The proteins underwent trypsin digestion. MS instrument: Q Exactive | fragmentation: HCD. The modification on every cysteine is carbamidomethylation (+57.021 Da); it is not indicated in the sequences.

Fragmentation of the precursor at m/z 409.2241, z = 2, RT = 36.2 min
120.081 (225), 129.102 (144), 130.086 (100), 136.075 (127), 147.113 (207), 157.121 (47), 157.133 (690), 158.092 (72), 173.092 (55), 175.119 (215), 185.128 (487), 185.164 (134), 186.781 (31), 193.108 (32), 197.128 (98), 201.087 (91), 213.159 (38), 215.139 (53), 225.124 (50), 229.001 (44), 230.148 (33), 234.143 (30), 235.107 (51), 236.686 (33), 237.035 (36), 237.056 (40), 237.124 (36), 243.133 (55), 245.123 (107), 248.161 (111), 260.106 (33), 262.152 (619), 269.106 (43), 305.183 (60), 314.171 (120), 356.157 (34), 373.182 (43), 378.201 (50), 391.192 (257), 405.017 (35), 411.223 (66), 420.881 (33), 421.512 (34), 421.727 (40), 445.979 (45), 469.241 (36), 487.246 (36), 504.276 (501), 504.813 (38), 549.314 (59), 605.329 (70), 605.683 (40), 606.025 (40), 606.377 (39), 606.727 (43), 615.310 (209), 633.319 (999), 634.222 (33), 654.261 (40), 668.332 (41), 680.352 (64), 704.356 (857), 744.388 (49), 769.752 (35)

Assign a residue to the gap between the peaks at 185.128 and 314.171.
With a residue mass of 129.043, glutamate (E) matches the gap of 129.043.

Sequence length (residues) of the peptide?
It contains 7 residues.

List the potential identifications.
LAELESR
Reliability: fairly confident, 90%
Lower-ranked matches: IAELESR (doubtful, 5%)
The sequence fits with Ile and with Leu.

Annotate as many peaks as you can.
mz,ion
175.119,y1
262.152,y2
391.192,y3
504.276,y4
633.319,y5
704.356,y6
185.128,b2
314.171,b3
158.092,y1-17
245.123,y2-17
373.182,y3-18
487.246,y4-17
615.310,y5-18
157.133,a2
173.092,AE-28 internal
201.087,AE internal
215.139,EL-28 internal
225.124,EL-18 internal
243.133,EL internal

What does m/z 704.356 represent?
The annotation at m/z 704.356 is y6, which stands for the last 6 residues (AELESR), charge 1+.